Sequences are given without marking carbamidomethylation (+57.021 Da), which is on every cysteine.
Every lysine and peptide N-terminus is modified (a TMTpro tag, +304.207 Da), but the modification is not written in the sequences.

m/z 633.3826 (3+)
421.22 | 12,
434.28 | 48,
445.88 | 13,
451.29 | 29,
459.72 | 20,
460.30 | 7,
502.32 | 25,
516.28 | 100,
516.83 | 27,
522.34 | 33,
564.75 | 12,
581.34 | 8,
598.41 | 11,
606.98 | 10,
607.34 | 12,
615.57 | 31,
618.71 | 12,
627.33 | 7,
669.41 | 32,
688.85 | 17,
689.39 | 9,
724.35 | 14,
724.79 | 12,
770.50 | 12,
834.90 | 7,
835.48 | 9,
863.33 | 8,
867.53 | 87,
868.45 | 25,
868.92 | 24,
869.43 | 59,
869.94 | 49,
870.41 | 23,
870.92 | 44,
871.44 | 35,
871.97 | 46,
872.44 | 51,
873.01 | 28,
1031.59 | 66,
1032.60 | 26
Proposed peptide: TRENLIPTFAK 0.99
Mods: only the fixed ones; Formula: C74[13C]14H146N18[15N]4O23; Theoretical neutral mass: 1897.1282 Da; Source protein: Putative secreted solute-binding protein (KY5_6176, A0A291QI87); Position in protein: 121-131; Neutral mass: 1897.126 Da; Order not shown by the fragments: T1-L5
Marked peaks: 451.29 = y1, 522.34 = y2, 669.41 = y3, 770.50 = y4, 867.53 = y5, 434.28 = y5²⁺, 459.72 = b5²⁺, 1031.59 = b6, 516.28 = b6²⁺, 564.75 = b7²⁺, 615.57 = b8²⁺, 688.85 = b9²⁺, 724.35 = b10²⁺, 627.33 = precursor-H2O³⁺, 868.45 = y5 M+1, 1032.60 = b6 M+1

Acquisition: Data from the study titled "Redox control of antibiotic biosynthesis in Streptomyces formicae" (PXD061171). Origin (species): Streptomyces formicae. Experimental condition: material: whole-cell biomass; medium: SFM agar; time: 5 days growth. Protease used: trypsin. Instrument used: Orbitrap Eclipse. Fragmentation used: CID. Fragment tolerance: 0.5 m/z.